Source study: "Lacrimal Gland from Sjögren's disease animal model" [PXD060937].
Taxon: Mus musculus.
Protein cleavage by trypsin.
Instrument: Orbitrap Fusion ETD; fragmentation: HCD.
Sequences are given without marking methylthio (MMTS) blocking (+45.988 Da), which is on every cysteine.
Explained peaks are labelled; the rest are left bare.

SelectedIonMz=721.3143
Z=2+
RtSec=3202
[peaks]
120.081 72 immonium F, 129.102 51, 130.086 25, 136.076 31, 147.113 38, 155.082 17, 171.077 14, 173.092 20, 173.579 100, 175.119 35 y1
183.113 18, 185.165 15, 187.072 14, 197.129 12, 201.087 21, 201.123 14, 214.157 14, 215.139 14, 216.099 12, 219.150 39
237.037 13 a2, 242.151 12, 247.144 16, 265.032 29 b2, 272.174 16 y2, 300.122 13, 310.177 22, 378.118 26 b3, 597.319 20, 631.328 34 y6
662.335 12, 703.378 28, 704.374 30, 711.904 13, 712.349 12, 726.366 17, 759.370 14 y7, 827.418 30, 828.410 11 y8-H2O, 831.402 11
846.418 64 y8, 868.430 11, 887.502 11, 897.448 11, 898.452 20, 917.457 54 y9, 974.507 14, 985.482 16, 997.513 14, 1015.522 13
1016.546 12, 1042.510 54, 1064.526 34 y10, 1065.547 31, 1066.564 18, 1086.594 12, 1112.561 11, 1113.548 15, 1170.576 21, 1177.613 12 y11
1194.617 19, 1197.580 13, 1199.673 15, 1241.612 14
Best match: DCLFASQSGSQPR
Assignment confidence: high, 99%
Next best: none in contention
Calculated monoisotopic mass: 1440.6126 Da; Intensity explained: 28%; Cleavages seen: 8 of 12; Species: Mus musculus; Residues the ladder does not order: D1-C2, S8-Q11